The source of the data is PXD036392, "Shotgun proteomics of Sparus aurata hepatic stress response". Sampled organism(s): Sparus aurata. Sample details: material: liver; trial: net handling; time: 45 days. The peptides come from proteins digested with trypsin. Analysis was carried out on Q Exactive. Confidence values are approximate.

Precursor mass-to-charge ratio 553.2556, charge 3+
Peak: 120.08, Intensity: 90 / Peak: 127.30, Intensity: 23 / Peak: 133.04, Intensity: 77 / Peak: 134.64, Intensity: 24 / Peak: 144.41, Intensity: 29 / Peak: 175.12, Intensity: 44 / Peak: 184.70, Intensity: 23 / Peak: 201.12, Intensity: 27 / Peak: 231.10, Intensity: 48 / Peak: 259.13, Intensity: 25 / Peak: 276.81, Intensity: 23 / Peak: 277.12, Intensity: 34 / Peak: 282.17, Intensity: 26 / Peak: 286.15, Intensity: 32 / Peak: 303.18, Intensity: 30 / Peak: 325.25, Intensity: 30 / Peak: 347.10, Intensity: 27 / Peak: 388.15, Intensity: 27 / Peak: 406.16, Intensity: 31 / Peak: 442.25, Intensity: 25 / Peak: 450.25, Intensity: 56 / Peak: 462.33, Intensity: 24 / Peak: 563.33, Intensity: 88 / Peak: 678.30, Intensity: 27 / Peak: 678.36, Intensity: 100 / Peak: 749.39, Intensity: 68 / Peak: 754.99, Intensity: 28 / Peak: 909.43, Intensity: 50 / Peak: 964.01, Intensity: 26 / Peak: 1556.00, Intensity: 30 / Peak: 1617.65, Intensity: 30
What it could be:
1. TEFEELC[+57.0215]ADLFQR - almost certain, 99%
Formula: C72H108N18O25S | Cleavages seen: 8 of 12 | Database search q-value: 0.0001
Ions assigned:
120.08	immonium F
133.04	immonium C(cam)
175.12	y1
231.10	b2
277.12	EF internal
282.17	y4(2+)
286.15	y2-NH3
303.18	y2
347.10	C[+57.0215]AD internal
388.15	EFE-H2O internal
406.16	EFE internal
450.25	y3
563.33	y4
678.36	y5
749.39	y6
909.43	y7